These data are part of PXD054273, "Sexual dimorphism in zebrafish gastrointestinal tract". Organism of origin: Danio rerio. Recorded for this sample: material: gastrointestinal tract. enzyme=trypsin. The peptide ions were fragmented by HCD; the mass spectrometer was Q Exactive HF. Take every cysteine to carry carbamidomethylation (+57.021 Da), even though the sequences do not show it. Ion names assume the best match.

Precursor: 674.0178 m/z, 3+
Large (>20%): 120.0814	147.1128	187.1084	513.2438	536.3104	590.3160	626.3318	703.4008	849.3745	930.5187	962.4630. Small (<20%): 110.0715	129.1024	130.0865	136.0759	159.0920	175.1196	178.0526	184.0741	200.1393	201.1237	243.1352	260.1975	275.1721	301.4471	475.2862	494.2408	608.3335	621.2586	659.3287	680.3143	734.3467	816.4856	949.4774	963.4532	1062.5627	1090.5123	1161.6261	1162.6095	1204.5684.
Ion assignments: 147.1128 is y1 +K | 275.1721 is y2 +Q | 475.2862 is y4 +SL | 590.3160 is y5 +D | 703.4008 is y6 +I | 816.4856 is y7 +L | 930.5187 is y8 +N | 621.2586 is b5 | 734.3467 is b6 +I | 849.3745 is b7 +D | 962.4630 is b8 +L | 1090.5123 is b9 +Q | 1204.5684 is b10 +N | 659.3287 is b11++ +L | 129.1024 is y1-H2O | 130.0865 is y1-NH3 | 201.1237 is int SL | 136.0759 is imm. Y
What it could be:
#1 AYRDDIDLQNLIDSLQK 0.99
PTMs: none
Elemental formula: C87H142N24O31
Error: +2.1 ppm
Bond coverage: 11 of 16
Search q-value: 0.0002
Protein match: Tetraspanin-14 isoform X1 (tspan14, A0AC58H262)
Species: Danio rerio
Measured neutral mass: 2019.032 Da
Order not shown by the fragments: A1-D5, S14-L15